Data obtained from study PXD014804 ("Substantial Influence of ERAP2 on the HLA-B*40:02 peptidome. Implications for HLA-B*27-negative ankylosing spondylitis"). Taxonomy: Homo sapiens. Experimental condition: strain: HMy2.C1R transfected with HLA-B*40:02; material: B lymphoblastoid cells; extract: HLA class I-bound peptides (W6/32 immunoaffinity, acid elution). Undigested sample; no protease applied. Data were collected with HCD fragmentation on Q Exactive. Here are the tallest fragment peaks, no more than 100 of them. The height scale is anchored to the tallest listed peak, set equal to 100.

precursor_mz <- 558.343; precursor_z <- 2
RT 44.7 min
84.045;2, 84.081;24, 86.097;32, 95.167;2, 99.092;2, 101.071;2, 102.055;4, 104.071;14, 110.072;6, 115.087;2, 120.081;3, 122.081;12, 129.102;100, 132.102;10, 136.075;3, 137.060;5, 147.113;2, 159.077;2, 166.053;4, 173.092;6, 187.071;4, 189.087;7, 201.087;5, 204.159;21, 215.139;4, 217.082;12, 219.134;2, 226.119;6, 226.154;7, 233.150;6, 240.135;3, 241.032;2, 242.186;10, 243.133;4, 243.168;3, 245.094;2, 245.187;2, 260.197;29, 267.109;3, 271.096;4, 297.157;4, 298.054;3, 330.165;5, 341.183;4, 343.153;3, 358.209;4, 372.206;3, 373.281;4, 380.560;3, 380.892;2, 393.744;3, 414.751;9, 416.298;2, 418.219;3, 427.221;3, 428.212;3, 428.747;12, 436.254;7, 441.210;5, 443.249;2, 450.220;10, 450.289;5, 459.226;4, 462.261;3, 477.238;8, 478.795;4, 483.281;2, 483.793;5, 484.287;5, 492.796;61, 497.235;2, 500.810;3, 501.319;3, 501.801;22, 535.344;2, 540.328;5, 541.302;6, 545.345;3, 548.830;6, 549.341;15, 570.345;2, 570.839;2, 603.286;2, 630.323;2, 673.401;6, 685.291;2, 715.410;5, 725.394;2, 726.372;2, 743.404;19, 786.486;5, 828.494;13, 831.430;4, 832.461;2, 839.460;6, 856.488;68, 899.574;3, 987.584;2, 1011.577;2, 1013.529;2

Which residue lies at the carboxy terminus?
It is leucine or isoleucine (L/I).

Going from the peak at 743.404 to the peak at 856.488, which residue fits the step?
The gap equals 113.084 and corresponds to leucine or isoleucine (L/I), which has a residue mass of 113.084.

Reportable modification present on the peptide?
No modifications to list.

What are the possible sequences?
KERESILKL, very high, 99%

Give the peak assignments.
856.488 = b7, 492.796 = b8(2+), 86.097 = L/I immonium, 260.197 = y2, 84.081 = K-NH3 immonium, 743.404 = b6, 549.341 = parent-H2O(2+), 828.494 = a7, 428.747 = b7(2+), 132.102 = y1, 242.186 = y2-H2O, 839.460 = b7-NH3, 484.287 = b8-NH3(2+), 330.165 = internal ESI, 715.410 = a6, 483.793 = b8-H2O(2+), 373.281 = y3, 102.055 = E immonium, 372.206 = b6(2+), 240.135 = b2-H2O, 243.168 = y2-NH3, 84.045 = E-H2O immonium, 726.372 = b6-NH3, 630.323 = b5, 725.394 = b6-H2O, 987.584 = y8, 443.249 = internal ESIL

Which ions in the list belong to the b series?
b5, b6, b7 and b8.

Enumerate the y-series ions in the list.
y1, y2, y3 and y8.

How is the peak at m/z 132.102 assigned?
m/z 132.102 is assigned as y1, that is, the last residue (L), charge 1+.